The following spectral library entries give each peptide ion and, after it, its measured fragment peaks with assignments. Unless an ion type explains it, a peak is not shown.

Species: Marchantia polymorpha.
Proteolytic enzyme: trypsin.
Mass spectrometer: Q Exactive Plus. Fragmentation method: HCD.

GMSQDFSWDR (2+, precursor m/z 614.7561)
825.350, 100 <y6>
1040.441, 75 <y8>
710.324, 67 <y5>
161.074, 64 <a2>
563.256, 53 <y4>
189.069, 44 <b2>
175.119, 40 <y1>
216.097, 34 <int(SQ)>
953.409, 24 <y7>
476.224, 21 <y3>
936.385, 19 <y7-17>
331.124, 17 <int(SQD)>
290.145, 17 <y2>
120.081, 14 <imm F>
276.101, 12 <b3>
468.202, 11 <y7-18(2+)>
104.053, 9 <imm M>
512.210, 7 <y8-17(2+)>
1022.424, 5 <y8-18>
101.071, 5 <imm Q>
198.087, 5 <int(SQ-18)>
159.091, 5 <imm W>
807.338, 4 <y6-18>
313.113, 4 <int(SQD-18)>
274.118, 4 <int(SW)>
459.197, 4 <y3-17>
244.091, 4 <int(QD)>
273.118, 3 <y2-17>
808.331, 3 <y6-17>
258.089, 3 <b3-18>
511.718, 3 <y8-18(2+)>
235.108, 3 <int(FS)>
386.148, 3 <b4-18>
158.092, 3 <y1-17>
577.244, 2 <y9-18(2+)>
935.398, 2 <y7-18>
546.230, 2 <y4-17>
207.112, 2 <int(FS-28)>
112.087, 2 <imm R-17>
519.188, 2 <b5>
545.246, 2 <y4-18>
502.164, 2 <b5-17>
Est. probability: 99%

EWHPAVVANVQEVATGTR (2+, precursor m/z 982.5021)
1511.813, 100 <y15>
453.187, 78 <b3>
110.071, 37 <imm H>
973.494, 35 <parent-18(2+)>
824.938, 24 <y16(2+)>
815.935, 20 <y16-18(2+)>
1145.589, 19 <y11>
1244.655, 18 <y12>
435.177, 17 <b3-18>
720.345, 10 <b6>
175.119, 8 <y1>
756.413, 8 <y15(2+)>
1414.750, 8 <y14>
1074.552, 7 <y10>
819.417, 7 <b7>
621.280, 7 <b5>
1343.719, 6 <y13>
235.119, 6 <int(HP)>
861.442, 5 <y8>
960.508, 4 <y9>
917.984, 4 <y17(2+)>
268.167, 3 <int(PAV)>
603.269, 3 <b5-18>
604.342, 3 <y6>
333.189, 3 <y3>
801.393, 2 <b7-18>
169.097, 2 <int(PA)>
505.274, 2 <y5>
306.155, 2 <int(HPA)>
425.192, 2 <a3>
228.134, 2 <int(VQ)>
Est. probability: 99%

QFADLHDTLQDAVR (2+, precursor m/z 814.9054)
806.393, 100 <parent-17(2+)>
805.898, 43 <parent-18(2+)>
917.467, 27 <y8>
1054.525, 26 <y9>
345.224, 16 <y3>
527.766, 15 <y9(2+)>
802.440, 14 <y7>
175.119, 10 <y1>
584.308, 10 <y10(2+)>
444.187, 9 <b4-18>
445.171, 8 <b4-17>
1167.607, 8 <y10>
110.071, 8 <imm H>
677.341, 7 <y12(2+)>
248.139, 7 <a2>
1353.670, 7 <y12>
1282.633, 6 <y11>
750.874, 5 <y13(2+)>
810.341, 5 <b7-17>
701.394, 5 <y6>
588.309, 5 <y5>
276.133, 5 <b2>
695.314, 4 <b6-17>
460.251, 4 <y4>
462.198, 4 <b4>
330.143, 3 <b3-17>
258.123, 3 <b2-18>
120.081, 3 <imm F>
557.270, 3 <b5-18>
1267.559, 3 <b11-17>
347.170, 3 <b3>
641.821, 3 <y11(2+)>
251.150, 3 <int(LH)>
712.338, 3 <b6>
809.357, 3 <b7-18>
259.106, 2 <b2-17>
253.093, 2 <int(HD)>
911.391, 2 <b8-17>
668.331, 2 <y12-18(2+)>
329.161, 2 <b3-18>
334.139, 2 <int(FAD)>
101.071, 2 <a1>
274.187, 2 <y2>
694.335, 2 <b6-18>
366.175, 2 <int(DLH)>
518.763, 1 <y9-18(2+)>
187.071, 1 <int(AD)>
1284.594, 1 <b11>
1152.526, 1 <b10-17>
827.367, 1 <b7>
1437.665, 1 <b13-17>
1024.469, 1 <b9-17>
1266.567, 1 <b11-18>
900.444, 1 <y8-17>
684.343, 1 <a6>
158.092, 1 <y1-17>
899.451, 1 <y8-18>
Est. probability: 99%